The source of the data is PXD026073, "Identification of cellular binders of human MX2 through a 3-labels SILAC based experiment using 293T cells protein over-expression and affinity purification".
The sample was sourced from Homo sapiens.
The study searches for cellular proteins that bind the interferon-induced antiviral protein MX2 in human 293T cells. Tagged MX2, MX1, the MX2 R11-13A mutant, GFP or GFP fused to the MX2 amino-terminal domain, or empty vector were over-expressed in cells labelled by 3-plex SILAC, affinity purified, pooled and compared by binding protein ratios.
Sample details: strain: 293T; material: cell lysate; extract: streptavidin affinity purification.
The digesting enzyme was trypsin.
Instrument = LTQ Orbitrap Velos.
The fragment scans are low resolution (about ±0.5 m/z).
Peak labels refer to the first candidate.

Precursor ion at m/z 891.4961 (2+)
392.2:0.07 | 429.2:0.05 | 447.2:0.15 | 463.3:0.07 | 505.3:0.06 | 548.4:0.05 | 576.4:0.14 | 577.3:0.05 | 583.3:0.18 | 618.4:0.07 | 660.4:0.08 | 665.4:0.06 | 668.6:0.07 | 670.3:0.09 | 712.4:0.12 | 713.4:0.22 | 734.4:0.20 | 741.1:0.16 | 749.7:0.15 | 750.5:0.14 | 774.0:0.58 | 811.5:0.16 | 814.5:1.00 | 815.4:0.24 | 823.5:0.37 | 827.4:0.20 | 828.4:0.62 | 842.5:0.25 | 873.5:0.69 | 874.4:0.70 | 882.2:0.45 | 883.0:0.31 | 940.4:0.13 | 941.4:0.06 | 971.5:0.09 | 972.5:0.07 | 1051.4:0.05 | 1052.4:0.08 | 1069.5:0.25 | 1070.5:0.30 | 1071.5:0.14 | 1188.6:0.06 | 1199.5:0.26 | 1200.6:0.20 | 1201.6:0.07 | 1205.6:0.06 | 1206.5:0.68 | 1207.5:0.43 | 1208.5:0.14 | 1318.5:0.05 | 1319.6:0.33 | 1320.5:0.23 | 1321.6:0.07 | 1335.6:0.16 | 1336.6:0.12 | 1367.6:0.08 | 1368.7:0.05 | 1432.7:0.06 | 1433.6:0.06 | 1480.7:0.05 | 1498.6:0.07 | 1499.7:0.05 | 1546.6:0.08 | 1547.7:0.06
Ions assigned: {"447.2": "y3", "583.3": "y4", "712.4": "y5", "811.5": "y6", "940.4": "y7", "1069.5": "y8", "1206.5": "y9", "1319.6": "y10", "660.4": "y10^2", "1432.7": "y11", "1546.6": "y12", "774.0": "y12^2", "463.3": "b4", "576.4": "b5", "713.4": "b6", "842.5": "b7", "971.5": "b8", "1070.5": "b9", "1199.5": "b10", "1335.6": "b11", "1498.6": "b12", "814.5": "b13^2", "429.2": "y3-18", "1051.4": "y8-18", "1188.6": "y9-18", "1480.7": "b12-18", "548.4": "a5", "882.2": "p-18^2", "577.3": "b5 iso1", "941.4": "y7 iso1", "1071.5": "b9 iso1", "1200.6": "b10 iso1", "1207.5": "y9 iso1", "1320.5": "y10 iso1", "1336.6": "b11 iso1", "1433.6": "y11 iso1", "1499.7": "b12 iso1", "1547.7": "y12 iso1"}
Shortlist: {"VK(+8)NIIHEEVEK(+8)YEK(+8)": "99%"}
Elemental formula: C61[13C]18H128N14[15N]6O25
Monoisotopic mass: 1780.9785 Da
Matched intensity: 60%
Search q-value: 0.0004
Protein's organism: Homo sapiens
Order not fixed by the main ion series: V1-K2